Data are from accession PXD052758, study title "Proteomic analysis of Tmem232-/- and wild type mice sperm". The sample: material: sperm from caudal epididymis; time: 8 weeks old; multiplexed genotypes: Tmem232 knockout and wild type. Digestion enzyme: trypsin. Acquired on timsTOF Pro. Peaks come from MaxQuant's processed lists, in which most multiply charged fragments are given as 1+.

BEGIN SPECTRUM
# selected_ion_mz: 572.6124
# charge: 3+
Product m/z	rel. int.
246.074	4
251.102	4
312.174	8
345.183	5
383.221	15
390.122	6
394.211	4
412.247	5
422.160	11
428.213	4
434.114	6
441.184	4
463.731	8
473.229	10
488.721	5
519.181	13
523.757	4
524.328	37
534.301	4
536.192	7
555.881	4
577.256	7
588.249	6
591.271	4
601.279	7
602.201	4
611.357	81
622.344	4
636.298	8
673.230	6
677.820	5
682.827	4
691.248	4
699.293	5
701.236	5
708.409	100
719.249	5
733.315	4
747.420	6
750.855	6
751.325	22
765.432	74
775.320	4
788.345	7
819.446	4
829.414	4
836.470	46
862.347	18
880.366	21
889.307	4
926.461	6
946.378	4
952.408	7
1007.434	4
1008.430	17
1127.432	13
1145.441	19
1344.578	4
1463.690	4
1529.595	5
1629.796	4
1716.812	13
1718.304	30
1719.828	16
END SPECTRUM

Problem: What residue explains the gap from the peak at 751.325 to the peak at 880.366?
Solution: The match is glutamate (E): gap 129.041, residue mass 129.043.

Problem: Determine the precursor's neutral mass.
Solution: Result 1714.815 Da; calc: (m/z − 1.00728) × 3.

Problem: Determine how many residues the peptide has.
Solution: 15 amino acid residues.

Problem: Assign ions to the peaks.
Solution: 312.174: y2 +HR | 524.328: y4 +IV | 611.357: y5 +S | 708.409: y6 +P | 765.432: y7 +G | 383.221: y7++ | 836.470: y8 +A | 750.855: y13++ | 473.229: b4 | 636.298: b5 +Y | 751.325: b6 +D | 880.366: b7 +E | 1008.430: b9 +AG | 747.420: y7-H2O | 819.446: y8-NH3 | 677.820: y12-H2O++ | 733.315: b6-H2O | 862.347: b7-H2O | 588.249: b11-NH3++ | 534.301: internal PSIVH

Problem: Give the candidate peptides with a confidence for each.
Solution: SKQEYDEAGPSIVHR
How sure: 99%
Lower-ranked matches: n/a

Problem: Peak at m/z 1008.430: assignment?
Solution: m/z 1008.430 represents b9, namely the first 9 residues (SKQEYDEAG), charge 1+.

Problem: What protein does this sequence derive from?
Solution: Actin, aortic smooth muscle (Acta2, P62737), residues 360 to 374 (other genes whose proteins hold it: 1).